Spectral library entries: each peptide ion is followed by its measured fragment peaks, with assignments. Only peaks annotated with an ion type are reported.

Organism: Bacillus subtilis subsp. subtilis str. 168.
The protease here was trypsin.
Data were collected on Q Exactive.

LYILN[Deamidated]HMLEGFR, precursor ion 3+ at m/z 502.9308
104.053 14 immonium M
110.072 126 immonium H
120.081 175 immonium F
136.076 999 immonium Y
158.093 21 y1-NH3
175.119 97 y1
199.181 117 internal IL-CO
225.099 120 internal N[Deamidated]H-CO
227.176 40 internal IL
249.160 714 a2
253.095 55 internal N[Deamidated]H
277.155 274 b2
366.178 59 internal LN[Deamidated]H
379.209 117 y3
479.266 17 internal ILN[Deamidated]H
497.216 16 internal LN[Deamidated]HM
508.255 89 y4
606.814 16 y10-H2O++
615.825 37 y10++
621.338 244 y5
752.377 374 y6
889.436 316 y7
986.455 199 y8-H2O
1004.468 484 y8
1099.539 137 y9-H2O
1117.543 208 y9
How sure: confident, 98%